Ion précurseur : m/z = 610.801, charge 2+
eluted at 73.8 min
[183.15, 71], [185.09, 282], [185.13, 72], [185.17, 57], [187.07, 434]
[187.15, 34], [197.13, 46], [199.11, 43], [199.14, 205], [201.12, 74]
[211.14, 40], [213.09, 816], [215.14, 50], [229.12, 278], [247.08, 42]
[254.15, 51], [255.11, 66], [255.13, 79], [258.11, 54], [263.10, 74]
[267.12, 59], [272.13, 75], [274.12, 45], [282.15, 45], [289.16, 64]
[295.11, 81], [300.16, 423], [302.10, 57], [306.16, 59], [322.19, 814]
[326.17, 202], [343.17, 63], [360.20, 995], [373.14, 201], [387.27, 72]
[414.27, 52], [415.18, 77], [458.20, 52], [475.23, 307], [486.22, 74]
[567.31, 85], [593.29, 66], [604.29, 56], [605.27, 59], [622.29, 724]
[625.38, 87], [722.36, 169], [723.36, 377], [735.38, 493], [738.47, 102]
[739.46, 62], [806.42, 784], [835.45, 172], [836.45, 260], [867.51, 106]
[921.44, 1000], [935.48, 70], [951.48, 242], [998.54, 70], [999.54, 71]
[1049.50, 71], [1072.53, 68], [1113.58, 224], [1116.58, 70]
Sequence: DAIDALFDANR
P(correct): 99%
Mods: none
Molecular formula: C52H81N15O19
Backbone bonds with an ion: 8 of 10
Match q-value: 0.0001
Measured neutral mass: 1219.587 Da
Order not fixed by the main ion series: D1-A2, N10-R11
Peaks accounted for:
y8 921.44
y3 360.20
y7 806.42
y5 622.29
y6 735.38
b2 187.07
b3 300.16
y4 475.23
internal ID 229.12
b4 415.18
y2-NH3 272.13
internal ID-CO 201.12
internal FD 263.10
b5 486.22
internal AI 185.13
y2 289.16
y3-NH3 343.17
y5-NH3 605.27
y5-H2O 604.29
y4-NH3 458.20
b3-H2O 282.15

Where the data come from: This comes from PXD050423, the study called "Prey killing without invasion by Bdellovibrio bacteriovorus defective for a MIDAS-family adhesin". Sample conditions: organism: Escherichia coli prey with Bdellovibrio bacteriovorus predator; strain: B. bacteriovorus HD100 Δbd0875 on E. coli S17-1; material: empty bdelloplasts enriched by Percoll gradient; genotype: predator deletion of bd0875 (MIDAS adhesin). Proteins were proteolysed with trypsin. MS/MS on Q Exactive, fragmentation by HCD.